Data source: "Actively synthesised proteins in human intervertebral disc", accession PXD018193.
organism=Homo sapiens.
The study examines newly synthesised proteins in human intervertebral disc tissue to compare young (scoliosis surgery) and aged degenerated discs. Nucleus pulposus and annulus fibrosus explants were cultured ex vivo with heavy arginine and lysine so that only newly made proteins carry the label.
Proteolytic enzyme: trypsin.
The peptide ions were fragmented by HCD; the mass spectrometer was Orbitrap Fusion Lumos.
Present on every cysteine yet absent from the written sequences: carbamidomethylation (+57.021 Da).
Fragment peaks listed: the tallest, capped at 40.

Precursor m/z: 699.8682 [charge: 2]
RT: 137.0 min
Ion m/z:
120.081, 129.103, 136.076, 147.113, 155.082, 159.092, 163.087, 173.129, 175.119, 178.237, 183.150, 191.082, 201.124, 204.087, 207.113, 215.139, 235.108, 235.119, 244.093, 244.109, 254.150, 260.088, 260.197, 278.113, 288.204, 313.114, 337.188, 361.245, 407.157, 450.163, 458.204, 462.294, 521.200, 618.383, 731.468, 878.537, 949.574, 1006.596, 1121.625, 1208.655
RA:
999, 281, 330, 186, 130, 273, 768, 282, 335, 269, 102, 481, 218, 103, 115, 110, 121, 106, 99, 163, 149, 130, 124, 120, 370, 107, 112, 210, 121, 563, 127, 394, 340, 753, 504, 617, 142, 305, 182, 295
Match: (carb)-FSDGAFLGVTTLK (90%)
Formula: C64H99N15O20; Theoretical neutral mass: 1397.7191 Da; Share of listed intensity explained: 73%; Bond coverage: 11 of 12; Protein match: Chondroadherin (CHAD, O15335); Protein's organism: Homo sapiens; Observed mass: 1397.722 Da; Order taken from the database: G8-V9
Labelled peaks: 147.113 y1 | 260.197 y2 | 361.245 y3 | 462.294 y4 | 618.383 y6 | 731.468 y7 | 878.537 y8 | 949.574 y9 | 1006.596 y10 | 1121.625 y11 | 1208.655 y12 | 191.082 b1 | 278.113 b2 | 450.163 b4 | 521.200 b5 | 129.103 y1-H2O | 163.087 a1 | 173.129 internal VT-CO | 201.124 internal VT | 215.139 internal TL | 244.093 internal DGA | 260.088 internal SDG | 120.081 Imm-F